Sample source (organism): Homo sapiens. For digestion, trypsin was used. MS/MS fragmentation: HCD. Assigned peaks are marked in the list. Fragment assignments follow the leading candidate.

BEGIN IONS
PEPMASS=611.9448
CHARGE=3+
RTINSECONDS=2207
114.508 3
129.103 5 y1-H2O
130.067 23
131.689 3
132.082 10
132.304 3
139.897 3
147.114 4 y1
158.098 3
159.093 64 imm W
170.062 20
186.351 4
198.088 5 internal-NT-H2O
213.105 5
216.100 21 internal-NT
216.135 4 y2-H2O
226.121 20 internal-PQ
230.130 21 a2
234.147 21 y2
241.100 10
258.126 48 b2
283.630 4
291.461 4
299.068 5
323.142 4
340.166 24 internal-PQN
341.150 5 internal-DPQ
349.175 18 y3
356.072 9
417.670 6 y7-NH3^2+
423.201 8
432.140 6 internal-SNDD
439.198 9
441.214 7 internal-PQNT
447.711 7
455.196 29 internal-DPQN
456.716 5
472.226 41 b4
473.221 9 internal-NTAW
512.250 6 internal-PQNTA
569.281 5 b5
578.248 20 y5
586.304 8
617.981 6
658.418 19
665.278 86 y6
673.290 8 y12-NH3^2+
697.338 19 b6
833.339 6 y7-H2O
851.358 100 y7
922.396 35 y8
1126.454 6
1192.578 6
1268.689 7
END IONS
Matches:
  WAVDPQNTAWSNDDSK | 0.99
Precursor error: +8.7 ppm
Matched intensity: 77%
Source protein: PIN2/TERF1-interacting telomerase inhibitor 1 (PINX1, Q96BK5)
Protein positions: 13-28
Species: Homo sapiens
Neutral mass: 1832.813 Da
Order taken from the database: W1-A2, V3-D4, N7-T8, N12-D13